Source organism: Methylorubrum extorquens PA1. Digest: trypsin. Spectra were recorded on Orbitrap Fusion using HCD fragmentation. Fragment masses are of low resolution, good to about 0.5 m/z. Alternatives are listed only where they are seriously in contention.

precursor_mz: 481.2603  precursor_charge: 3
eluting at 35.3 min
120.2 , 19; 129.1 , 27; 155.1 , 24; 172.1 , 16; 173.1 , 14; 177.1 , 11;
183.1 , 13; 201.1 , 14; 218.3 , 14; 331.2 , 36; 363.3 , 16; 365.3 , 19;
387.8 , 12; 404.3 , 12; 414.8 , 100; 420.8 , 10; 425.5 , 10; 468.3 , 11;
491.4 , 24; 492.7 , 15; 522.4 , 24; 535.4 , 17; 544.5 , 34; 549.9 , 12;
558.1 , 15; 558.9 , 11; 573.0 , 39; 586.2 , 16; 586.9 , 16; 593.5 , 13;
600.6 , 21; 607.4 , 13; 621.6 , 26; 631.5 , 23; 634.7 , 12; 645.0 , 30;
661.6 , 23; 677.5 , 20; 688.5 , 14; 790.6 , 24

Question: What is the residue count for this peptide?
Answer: 14 residues.

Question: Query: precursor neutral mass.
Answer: 1440.759 Da; that is (m/z − 1.00728) times 3.

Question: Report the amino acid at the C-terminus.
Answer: Residue: arginine (R).

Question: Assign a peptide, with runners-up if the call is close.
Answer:
  EAPGPSEIGLSTKR: very strong

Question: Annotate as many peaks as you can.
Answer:
mz,ion
183.1,b2-H2O
201.1,b2
331.2,y9 3+ or y6 2+
387.8,y7 2+
404.3,y3
414.8,y12 3+
491.4,y4
544.5,y10 2+
573.0,y11 2+
621.6,y12 2+
634.7,b13 2+
661.6,y6

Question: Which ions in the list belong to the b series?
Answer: b2 and b13.

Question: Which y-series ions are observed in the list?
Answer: y3, y4, y6, y7, y10, y11 and y12.